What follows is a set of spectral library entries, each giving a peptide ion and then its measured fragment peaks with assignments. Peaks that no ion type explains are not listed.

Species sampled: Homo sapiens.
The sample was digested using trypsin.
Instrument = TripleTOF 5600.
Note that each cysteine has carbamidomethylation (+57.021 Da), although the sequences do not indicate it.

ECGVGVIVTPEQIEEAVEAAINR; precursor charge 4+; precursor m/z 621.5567
#1 673.353|999 y6
#2 544.329|679 y5
#3 86.097|647 immonium L/I
#4 715.336|588 b7
#5 1101.537|482 y10
#6 473.279|450 y4
#7 602.261|450 b6
#8 972.512|410 y9
#9 402.243|410 y3
#10 784.897|369 y14^2+
#11 1214.622|308 y11
#12 843.461|307 y8
ID confidence: very high

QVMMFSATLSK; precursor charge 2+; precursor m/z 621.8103
#1 753.417|999 y7
#2 1015.503|916 y9
#3 612.820|816 p-H2O^2+
#4 200.140|714 a2
#5 606.356|706 y6
#6 884.439|505 y8
#7 183.111|469 int. LS-H2O
#8 228.133|465 b2
#9 347.232|405 y3
#10 210.121|369 b2-H2O
#11 201.122|350 int. LS
#12 234.141|345 y2
#13 86.098|285 immonium L/I
#14 472.208|278 b4-H2O
#15 473.192|221 b4-NH3
#16 104.053|204 immonium M
#17 341.158|204 b3-H2O
#18 173.128|202 int. LS-CO
#19 235.108|202 int. FS
#20 359.173|202 b3
ID confidence: very high